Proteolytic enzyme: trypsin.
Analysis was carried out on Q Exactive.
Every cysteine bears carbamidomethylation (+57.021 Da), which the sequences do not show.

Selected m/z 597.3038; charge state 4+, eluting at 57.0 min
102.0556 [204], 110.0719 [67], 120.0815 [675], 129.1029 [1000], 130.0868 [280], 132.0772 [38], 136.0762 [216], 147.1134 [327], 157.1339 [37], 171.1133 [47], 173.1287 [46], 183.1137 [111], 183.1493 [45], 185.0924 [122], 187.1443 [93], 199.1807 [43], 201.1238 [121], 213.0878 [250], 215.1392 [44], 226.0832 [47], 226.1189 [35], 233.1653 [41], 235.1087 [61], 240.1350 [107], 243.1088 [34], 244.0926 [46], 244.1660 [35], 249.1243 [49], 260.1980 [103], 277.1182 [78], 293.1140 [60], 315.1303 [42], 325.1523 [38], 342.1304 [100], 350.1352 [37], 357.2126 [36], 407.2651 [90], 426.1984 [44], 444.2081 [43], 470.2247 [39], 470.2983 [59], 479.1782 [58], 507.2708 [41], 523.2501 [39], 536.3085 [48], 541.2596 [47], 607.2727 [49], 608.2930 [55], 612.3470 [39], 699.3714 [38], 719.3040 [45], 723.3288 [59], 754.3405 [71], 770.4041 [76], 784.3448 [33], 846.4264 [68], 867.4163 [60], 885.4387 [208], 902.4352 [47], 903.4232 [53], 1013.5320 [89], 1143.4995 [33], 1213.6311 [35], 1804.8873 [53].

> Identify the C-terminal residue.
K = lysine.

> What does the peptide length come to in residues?
20 residues long.

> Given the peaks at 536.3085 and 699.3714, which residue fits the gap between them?
Spacing 163.0629 -> tyrosine (Y), residue mass 163.0633.

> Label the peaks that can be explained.
mz,ion
129.10,y1-H2O+
120.08,imm(F)
147.11,y1+
130.09,y1-NH3+
136.08,imm(Y)
885.44,y7+
102.06,imm(E)
260.20,y2+
342.13,internal PDE
407.27,y3+
1013.53,y8+
770.40,y6+
867.42,y7-H2O+
479.18,internal DAYE
536.31,y4+
541.26,internal PDEKA
902.44,y15++
183.15,a2+
444.21,internal DEKA
315.13,internal ANE
507.27,y8++
470.22,internal PDEK
699.37,y5+
350.14,internal DAY
1213.63,y10+

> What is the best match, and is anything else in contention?
IPDEKANEFETVKDAYEFIK
Probability correct: 0.99

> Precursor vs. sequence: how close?
Since the calculated m/z is 597.3008, the error works out to +5.1 ppm.